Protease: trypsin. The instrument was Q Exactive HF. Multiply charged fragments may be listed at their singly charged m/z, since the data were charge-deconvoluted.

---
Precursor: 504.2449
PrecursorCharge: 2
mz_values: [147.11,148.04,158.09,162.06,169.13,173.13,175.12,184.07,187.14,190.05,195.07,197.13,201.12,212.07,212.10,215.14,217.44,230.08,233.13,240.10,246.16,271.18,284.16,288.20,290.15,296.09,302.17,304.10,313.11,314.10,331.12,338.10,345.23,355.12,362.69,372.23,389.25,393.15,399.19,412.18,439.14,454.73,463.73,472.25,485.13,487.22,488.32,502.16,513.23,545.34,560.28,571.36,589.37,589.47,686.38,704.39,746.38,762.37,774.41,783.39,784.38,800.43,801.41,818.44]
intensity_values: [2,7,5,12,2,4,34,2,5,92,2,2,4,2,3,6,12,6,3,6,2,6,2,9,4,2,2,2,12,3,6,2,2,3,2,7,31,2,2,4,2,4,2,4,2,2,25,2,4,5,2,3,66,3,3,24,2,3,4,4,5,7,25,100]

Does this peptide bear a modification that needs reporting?
Yes. The peptide carries the following: acetylation on the N-terminus and oxidation on M1.

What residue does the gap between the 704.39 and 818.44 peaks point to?
The spacing comes out at 114.05. That corresponds to asparagine (N), residue mass 114.04.

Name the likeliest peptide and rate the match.
[Acetyl]-M[Oxidation]NDTVTIR (confident, 99%)

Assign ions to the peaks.
818.44 is y7 | 190.05 is b1 | 589.37 is y5 | 175.12 is y1 | 389.25 is y3 | 801.41 is y7-NH3 | 488.32 is y4 | 704.39 is y6 | 162.06 is a1 | 313.11 is NDT-H2O internal | 288.20 is y2 | 800.43 is y7-H2O | 372.23 is y3-NH3 | 215.14 is TI internal | 230.08 is ND internal | 240.10 is b2-CH4SO | 271.18 is y2-NH3 | 331.12 is NDT internal | 158.09 is y1-NH3 | 187.14 is TI-CO internal | 201.12 is TV internal | 173.13 is TV-CO internal | 472.25 is parent-CH4SO++ | 686.38 is y6-H2O | 571.36 is y5-H2O | 355.12 is b3-CH4SO | 304.10 is b2 | 197.13 is TI-H2O internal | 302.17 is TVT internal | 284.16 is TVT-H2O internal | 502.16 is b4-H2O

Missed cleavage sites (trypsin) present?
No, none.